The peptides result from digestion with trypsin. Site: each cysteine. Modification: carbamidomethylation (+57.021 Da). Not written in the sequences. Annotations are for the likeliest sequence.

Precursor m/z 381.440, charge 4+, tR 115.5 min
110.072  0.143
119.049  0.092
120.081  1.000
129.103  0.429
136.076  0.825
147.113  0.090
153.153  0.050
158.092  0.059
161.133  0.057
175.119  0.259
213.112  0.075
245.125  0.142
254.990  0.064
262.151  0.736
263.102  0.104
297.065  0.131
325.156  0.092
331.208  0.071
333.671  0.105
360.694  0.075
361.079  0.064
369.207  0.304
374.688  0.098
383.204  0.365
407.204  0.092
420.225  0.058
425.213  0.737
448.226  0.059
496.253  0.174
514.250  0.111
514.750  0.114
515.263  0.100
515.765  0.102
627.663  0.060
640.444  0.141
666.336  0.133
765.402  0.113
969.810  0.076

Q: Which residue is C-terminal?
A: It is arginine (R).

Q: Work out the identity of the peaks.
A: 175.12 = y1, 262.15 = y2, 425.21 = y3, 213.11 = y3²⁺, 496.25 = y4, 666.34 = b6, 333.67 = b6²⁺, 765.40 = b7, 383.20 = b7²⁺, 514.25 = b9²⁺, 158.09 = y1-NH3, 245.13 = y2-NH3, 407.20 = y3-H2O, 325.16 = b6-NH3²⁺, 374.69 = b7-NH3²⁺, 448.23 = b8-NH3²⁺, 263.10 = int FD, 110.07 = Imm-H, 120.08 = Imm-F, 136.08 = Imm-Y, 514.75 = b9²⁺ 13C

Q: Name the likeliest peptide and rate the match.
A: {"KTHNQGVFDAYSR": "very strong"}

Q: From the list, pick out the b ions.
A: b6, b7 and b9.

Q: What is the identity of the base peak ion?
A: That's Imm-F at m/z 120.081, in other words the immonium ion of phenylalanine.

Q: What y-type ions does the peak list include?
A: y1, y2, y3 and y4.